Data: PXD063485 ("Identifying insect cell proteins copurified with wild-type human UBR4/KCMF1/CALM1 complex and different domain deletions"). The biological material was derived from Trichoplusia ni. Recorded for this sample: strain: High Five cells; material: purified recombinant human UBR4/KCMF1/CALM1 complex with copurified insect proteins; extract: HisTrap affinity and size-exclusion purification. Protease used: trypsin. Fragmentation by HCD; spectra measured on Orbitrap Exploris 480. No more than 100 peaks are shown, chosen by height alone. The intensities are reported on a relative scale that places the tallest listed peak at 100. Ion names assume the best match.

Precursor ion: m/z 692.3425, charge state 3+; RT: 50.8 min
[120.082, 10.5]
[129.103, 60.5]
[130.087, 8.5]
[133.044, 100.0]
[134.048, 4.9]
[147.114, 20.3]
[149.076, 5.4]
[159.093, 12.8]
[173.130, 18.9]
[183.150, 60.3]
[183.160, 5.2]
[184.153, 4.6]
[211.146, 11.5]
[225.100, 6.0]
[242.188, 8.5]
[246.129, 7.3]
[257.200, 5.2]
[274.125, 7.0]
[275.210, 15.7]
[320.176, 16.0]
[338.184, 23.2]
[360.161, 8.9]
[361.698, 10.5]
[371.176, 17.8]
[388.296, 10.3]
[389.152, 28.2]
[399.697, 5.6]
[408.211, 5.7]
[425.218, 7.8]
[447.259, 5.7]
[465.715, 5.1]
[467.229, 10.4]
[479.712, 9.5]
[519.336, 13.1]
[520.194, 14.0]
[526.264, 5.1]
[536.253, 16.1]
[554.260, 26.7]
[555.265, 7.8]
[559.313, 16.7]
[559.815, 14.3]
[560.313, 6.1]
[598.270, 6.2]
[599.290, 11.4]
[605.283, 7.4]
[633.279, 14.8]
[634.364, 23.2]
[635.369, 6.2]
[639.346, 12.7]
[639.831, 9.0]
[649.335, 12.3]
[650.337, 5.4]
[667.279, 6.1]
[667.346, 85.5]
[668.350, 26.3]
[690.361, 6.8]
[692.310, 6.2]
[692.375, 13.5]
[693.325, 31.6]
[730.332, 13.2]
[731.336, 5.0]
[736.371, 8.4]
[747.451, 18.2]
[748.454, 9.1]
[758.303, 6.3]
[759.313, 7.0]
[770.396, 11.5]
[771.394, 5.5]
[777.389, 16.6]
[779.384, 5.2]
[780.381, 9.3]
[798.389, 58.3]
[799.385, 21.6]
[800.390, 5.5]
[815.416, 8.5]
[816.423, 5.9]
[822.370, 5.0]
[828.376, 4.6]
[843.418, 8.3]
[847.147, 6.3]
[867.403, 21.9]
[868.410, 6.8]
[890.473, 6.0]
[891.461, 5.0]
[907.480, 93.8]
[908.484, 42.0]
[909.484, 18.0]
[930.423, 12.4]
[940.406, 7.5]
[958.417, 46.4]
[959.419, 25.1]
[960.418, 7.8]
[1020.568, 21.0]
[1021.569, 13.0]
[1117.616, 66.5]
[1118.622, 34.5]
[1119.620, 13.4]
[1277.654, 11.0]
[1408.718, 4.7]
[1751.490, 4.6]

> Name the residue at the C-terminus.
Lysine, symbol K.

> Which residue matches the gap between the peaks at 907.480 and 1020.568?
That is a gap of 113.088, so it matches leucine or isoleucine (L/I) (residue mass 113.084).

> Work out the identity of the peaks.
129.103,y1-H2O+
130.087,y1-NH3+
133.044,imm. C(cam)
134.048,imm. C(cam) iso1
147.114,y1+
173.130,a2+
183.150,internal-PI-CO
184.153,internal-PI-CO iso1
211.146,internal-PI
225.100,internal-HS
242.188,internal-LK
246.129,internal-IC[Carbamidomethyl]-CO
257.200,y2-H2O+
274.125,internal-IC[Carbamidomethyl]
275.210,y2+
320.176,b3-H2O+
338.184,b3+
360.161,internal-LDM
371.176,internal-C[Carbamidomethyl]PI
388.296,y3+
389.152,internal-C[Carbamidomethyl]LD
399.697,b7++
425.218,b4+
467.229,internal-LHSE
479.712,b8++
519.336,y4+
520.194,internal-C[Carbamidomethyl]LDM
526.264,a5+
536.253,b5-H2O+
554.260,b5+
555.265,b5+ iso1
559.313,y9++
559.815,y9++ iso1
560.313,y9++ iso2
599.290,internal-PIC[Carbamidomethyl]LD
634.364,y5+
635.369,y5+ iso1
639.346,a6+
649.335,b6-H2O+
650.337,b6-H2O+ iso1
667.346,b6+
668.350,b6+ iso1
730.332,internal-PIC[Carbamidomethyl]LDM
731.336,internal-PIC[Carbamidomethyl]LDM iso1
747.451,y6+
748.454,y6+ iso1
770.396,a7+
771.394,a7+ iso1
780.381,b7-H2O+
798.389,b7+
799.385,b7+ iso1
800.390,b7+ iso2
907.480,y7+
908.484,y7+ iso1
909.484,y7+ iso2
930.423,a8+
940.406,b8-H2O+
958.417,b8+
959.419,b8+ iso1
960.418,b8+ iso2
1020.568,y8+
1021.569,y8+ iso1
1117.616,y9+
1118.622,y9+ iso1
1119.620,y9+ iso2
1277.654,y10+

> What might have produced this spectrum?
SLHSELMC[Carbamidomethyl]PIC[Carbamidomethyl]LDMLKK
Estimated confidence: confident, 99%